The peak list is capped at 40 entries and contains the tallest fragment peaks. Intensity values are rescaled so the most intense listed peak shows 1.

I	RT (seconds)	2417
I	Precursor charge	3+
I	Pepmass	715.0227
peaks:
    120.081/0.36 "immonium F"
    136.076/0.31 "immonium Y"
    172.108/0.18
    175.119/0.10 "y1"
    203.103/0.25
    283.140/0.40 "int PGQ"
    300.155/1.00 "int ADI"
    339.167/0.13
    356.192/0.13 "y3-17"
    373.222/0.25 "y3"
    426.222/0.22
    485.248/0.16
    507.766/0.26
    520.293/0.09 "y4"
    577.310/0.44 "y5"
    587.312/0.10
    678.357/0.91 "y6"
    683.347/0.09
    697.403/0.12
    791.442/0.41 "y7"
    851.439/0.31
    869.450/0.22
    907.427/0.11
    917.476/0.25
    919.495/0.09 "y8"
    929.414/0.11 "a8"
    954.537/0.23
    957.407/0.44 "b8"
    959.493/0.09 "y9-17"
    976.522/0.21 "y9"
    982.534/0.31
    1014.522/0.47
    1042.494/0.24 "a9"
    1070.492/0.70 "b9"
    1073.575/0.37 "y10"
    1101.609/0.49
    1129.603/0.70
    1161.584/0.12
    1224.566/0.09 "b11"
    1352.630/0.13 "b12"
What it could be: {"YGADIH(+57.02)NELPGQITGFPTR": "30%", "(+57.02)-YGADIHNELPGQITGFPTR": "25%", "YGADIHNE(+57.02)LPGQITGFPTR": "10%", "YGAD(+57.02)IHNELPGQITGFPTR": "10%"}
Same sequence; the site is what is uncertain.
Observed mass: 2142.046 Da

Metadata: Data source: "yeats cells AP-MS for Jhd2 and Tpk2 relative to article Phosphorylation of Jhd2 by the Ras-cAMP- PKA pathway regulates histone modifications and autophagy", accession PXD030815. The analysed material came from Saccharomyces cerevisiae. Conditions of this sample: material: affinity-purified protein complexes from cell lysate; medium: YPD rich medium; time: grown to OD600 1.0; extract: anti-FLAG or IgG bead affinity purification, on-bead trypsin digest. The protein sample was treated with trypsin for digestion. The measurements used Q Exactive HF as the mass spectrometer and HCD for fragmentation.